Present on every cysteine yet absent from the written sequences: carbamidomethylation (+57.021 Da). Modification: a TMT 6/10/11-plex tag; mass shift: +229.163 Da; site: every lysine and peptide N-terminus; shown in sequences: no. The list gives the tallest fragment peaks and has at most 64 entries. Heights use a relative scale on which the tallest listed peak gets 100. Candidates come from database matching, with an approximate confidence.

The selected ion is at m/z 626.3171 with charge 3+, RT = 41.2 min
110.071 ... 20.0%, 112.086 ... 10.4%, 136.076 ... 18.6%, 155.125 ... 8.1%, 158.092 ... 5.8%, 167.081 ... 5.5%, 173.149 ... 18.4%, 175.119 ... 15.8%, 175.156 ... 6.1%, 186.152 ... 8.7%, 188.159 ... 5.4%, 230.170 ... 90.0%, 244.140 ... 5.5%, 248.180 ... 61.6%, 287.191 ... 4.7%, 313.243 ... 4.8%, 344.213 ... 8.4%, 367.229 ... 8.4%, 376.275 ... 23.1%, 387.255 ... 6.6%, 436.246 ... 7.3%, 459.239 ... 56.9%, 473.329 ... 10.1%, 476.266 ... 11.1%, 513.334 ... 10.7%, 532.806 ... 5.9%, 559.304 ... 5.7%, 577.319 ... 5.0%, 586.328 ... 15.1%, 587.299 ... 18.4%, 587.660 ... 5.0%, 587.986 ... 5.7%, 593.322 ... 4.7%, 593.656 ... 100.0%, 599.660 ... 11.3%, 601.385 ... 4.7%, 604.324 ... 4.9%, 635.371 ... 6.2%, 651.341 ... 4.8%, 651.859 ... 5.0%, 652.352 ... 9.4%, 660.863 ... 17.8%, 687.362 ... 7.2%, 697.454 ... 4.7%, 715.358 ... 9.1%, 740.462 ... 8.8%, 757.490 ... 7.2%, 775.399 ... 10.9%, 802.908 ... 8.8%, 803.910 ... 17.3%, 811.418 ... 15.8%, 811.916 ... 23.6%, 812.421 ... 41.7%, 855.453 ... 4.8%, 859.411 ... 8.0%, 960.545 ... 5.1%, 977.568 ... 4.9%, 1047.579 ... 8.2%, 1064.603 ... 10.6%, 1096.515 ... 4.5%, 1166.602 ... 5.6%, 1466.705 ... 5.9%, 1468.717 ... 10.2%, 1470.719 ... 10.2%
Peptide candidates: {"GGDQQSGYGKVS[+79.9663]R": "99%"}
Elemental formula: C70[13C]8H128N21[15N]2O28P; Theoretical neutral mass: 1875.9246 Da; Mass error: +2.6 ppm; Bond coverage: 7 of 12; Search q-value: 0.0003; Protein: Isoform 3 of Heterogeneous nuclear ribonucleoprotein D0 (HNRNPD, Q14103-3); Location: 283-295; Species: Homo sapiens; Precursor neutral mass: 1875.929 Da
Explained peaks:
112.086  immonium R-NH3
136.076  immonium Y
158.092  y1-NH3+
175.119  y1+
230.170  intact tag
244.140  y2-H3PO4+
287.191  b1+
344.213  b2+
459.239  b3+
532.806  y8-H3PO4++
559.304  a4+
587.299  b4+
593.656  precursor-H3PO4+++
635.371  int(GYGK)
660.863  y10-H3PO4++
687.362  a5+
715.358  b5+
757.490  y5-H3PO4+
859.411  b7+
977.568  y7-H3PO4+
1064.603  y8-H3PO4+

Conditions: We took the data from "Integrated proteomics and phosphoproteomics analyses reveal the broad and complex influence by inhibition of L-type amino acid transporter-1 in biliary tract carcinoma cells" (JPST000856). The biological material was derived from Homo sapiens. Recorded for this sample: strain: HuCCT1; material: biliary tract cancer cells; extract: IMAC phosphopeptide enrichment. Peptides were produced with trypsin as the protease. Data were collected on Q Exactive.